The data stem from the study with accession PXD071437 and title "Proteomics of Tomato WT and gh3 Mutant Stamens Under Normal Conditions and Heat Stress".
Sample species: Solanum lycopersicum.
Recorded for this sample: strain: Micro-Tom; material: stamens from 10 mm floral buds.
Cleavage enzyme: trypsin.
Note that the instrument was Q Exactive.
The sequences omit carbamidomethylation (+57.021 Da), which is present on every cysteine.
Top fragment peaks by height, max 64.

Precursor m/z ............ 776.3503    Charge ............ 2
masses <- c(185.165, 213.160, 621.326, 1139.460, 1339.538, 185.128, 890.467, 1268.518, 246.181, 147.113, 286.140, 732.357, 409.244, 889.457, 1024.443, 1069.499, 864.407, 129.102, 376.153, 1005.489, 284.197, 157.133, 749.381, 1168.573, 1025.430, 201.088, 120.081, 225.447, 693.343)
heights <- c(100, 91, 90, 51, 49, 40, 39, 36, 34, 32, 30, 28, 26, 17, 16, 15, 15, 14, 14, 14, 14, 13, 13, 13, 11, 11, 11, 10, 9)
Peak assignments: y1-H2O (129.102), y1 (147.113), int LA-CO (157.133), int LA (185.128), a2 (185.165), int AE (201.088), b2 (213.160), y2 (246.181), b3 (284.197), int PDY (376.153), y3 (409.244), y5 (621.326), y6-NH3 (732.357), y6 (749.381), y7 (864.407), y8 (1024.443), y9 (1139.460), y10 (1268.518), y11 (1339.538)
Putative peptide: VLAEDCDQPDYVK, probability 0.99
Modified residues: only the fixed ones | Chemical formula: C66H102N16O25S | Bond coverage: 10 of 12 | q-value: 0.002 | Precursor neutral mass: 1550.686 Da | Peptide ends: one end was not made by the enzyme | Order taken from the database: V1-L2, P9-D10